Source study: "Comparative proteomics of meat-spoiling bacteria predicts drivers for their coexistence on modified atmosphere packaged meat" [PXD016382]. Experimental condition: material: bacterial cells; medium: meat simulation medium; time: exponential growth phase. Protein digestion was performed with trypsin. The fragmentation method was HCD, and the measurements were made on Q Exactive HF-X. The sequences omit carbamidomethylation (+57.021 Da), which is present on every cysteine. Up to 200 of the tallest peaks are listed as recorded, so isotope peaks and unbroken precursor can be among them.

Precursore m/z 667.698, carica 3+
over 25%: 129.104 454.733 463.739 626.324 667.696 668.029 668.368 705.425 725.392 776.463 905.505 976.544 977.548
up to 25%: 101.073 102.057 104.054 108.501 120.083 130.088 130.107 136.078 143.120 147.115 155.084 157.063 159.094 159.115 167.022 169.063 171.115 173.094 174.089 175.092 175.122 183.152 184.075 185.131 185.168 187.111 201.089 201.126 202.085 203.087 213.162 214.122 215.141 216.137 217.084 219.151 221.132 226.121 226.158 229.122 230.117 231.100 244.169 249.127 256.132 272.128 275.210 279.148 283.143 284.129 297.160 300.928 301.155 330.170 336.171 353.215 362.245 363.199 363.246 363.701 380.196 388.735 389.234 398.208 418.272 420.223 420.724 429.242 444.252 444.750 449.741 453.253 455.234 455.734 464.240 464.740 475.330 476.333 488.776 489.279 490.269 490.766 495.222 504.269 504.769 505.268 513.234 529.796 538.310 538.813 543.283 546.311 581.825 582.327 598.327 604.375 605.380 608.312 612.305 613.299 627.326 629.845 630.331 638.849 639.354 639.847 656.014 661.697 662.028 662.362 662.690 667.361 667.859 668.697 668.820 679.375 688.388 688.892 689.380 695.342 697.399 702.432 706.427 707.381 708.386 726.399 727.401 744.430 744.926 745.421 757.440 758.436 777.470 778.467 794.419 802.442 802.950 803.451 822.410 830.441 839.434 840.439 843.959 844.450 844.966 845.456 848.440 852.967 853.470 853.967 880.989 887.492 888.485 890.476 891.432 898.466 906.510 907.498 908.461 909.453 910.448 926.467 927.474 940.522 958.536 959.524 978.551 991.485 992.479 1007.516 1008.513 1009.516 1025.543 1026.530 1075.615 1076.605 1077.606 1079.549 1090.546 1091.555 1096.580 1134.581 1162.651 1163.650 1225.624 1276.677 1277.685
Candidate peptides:
1. AN(-nh3)KTDLVNSVAEATELSKK | 0.75
2. other | 0.25
Identified fragments: 147.115 -> y1, 275.210 -> y2, 362.245 -> y3, 475.330 -> y4, 604.375 -> y5, 705.425 -> y6, 353.215 -> y6++, 776.463 -> y7, 388.735 -> y7++, 905.505 -> y8, 453.253 -> y8++, 976.544 -> y9, 488.776 -> y9++, 1075.615 -> y10, 538.310 -> y10++, 1162.651 -> y11, 581.825 -> y11++, 638.849 -> y12++, 688.388 -> y13++, 744.926 -> y14++, 802.442 -> y15++, 852.967 -> y16++, 169.063 -> b2, 297.160 -> b3, 398.208 -> b4, 513.234 -> b5, 626.324 -> b6, 725.392 -> b7, 363.199 -> b7++, 839.434 -> b8, 420.223 -> b8++, 926.467 -> b9, 463.739 -> b9++, 1025.543 -> b10, 1096.580 -> b11, 1225.624 -> b12, 129.104 -> y1-H2O, 130.088 -> y1-NH3, 887.492 -> y8-H2O, 888.485 -> y8-NH3, 444.252 -> y8-H2O++, 958.536 -> y9-H2O, 959.524 -> y9-NH3, 529.796 -> y10-NH3++, 629.845 -> y12-H2O++, 630.331 -> y12-NH3++, 679.375 -> y13-H2O++, 843.959 -> y16-H2O++, 844.450 -> y16-NH3++, 279.148 -> b3-H2O, 380.196 -> b4-H2O, 495.222 -> b5-H2O, 608.312 -> b6-H2O, 707.381 -> b7-H2O, 822.410 -> b8-NH3, 908.461 -> b9-H2O, 454.733 -> b9-H2O++, 1008.513 -> b10-NH3, 504.269 -> b10-H2O++, 1079.549 -> b11-NH3, 598.327 -> a6, 697.399 -> a7, 661.697 -> p-H2O+++, 662.028 -> p-NH3+++, 667.696 -> p+++, 143.120 -> int VA-CO, 155.084 -> int AT-H2O, 159.115 -> int SV-CO, 171.115 -> int VA, 173.094 -> int AT, 174.089 -> int NS-CO, 184.075 -> int NS-H2O, 185.168 -> int LV-CO, 187.111 -> int SV, 201.089 -> int AE, 201.126 -> int LS, 202.085 -> int NS, 213.162 -> int LV, 214.122 -> int VN, 216.137 -> int SK, 217.084 -> int TD, 226.121 -> int N(-nh3)K, 229.122 -> int DL, 231.100 -> int TE, 272.128 -> int AEA, 283.143 -> int VNS-H2O, 301.155 -> int VNS, 330.170 -> int TDL, 429.242 -> int TDLV, 102.057 -> immonium E, 130.107 -> y1-H2O isotope, 363.246 -> y3 isotope, 363.701 -> b7++ isotope, 389.234 -> y7++ isotope, 420.724 -> b8++ isotope, 444.750 -> y8-H2O++ isotope, 455.234 -> b9-H2O++ isotope, 455.734 -> b9-H2O++ 2nd isotope, 464.240 -> b9++ isotope, 464.740 -> b9++ 2nd isotope, 476.333 -> y4 isotope, 489.279 -> y9++ isotope, 504.769 -> b10-H2O++ isotope, 505.268 -> b10-H2O++ 2nd isotope, 538.813 -> y10++ isotope, 582.327 -> y11++ isotope, 605.380 -> y5 isotope, 627.326 -> b6 isotope, 639.354 -> y12++ isotope, 662.362 -> p-NH3+++ isotope, 668.029 -> p+++ isotope, 668.368 -> p+++ 2nd isotope, 668.697 -> p+++ 3rd isotope, 688.892 -> y13++ isotope, 706.427 -> y6 isotope, 708.386 -> b7-H2O isotope, 726.399 -> b7 isotope, 727.401 -> b7 2nd isotope, 745.421 -> y14++ isotope, 777.470 -> y7 isotope, 778.467 -> y7 2nd isotope, 802.950 -> y15++ isotope, 803.451 -> y15++ 2nd isotope, 840.439 -> b8 isotope, 853.470 -> y16++ isotope, 853.967 -> y16++ 2nd isotope, 906.510 -> y8 isotope, 927.474 -> b9 isotope, 977.548 -> y9 isotope, 978.551 -> y9 2nd isotope, 1009.516 -> b10-NH3 isotope, 1163.650 -> y11 isotope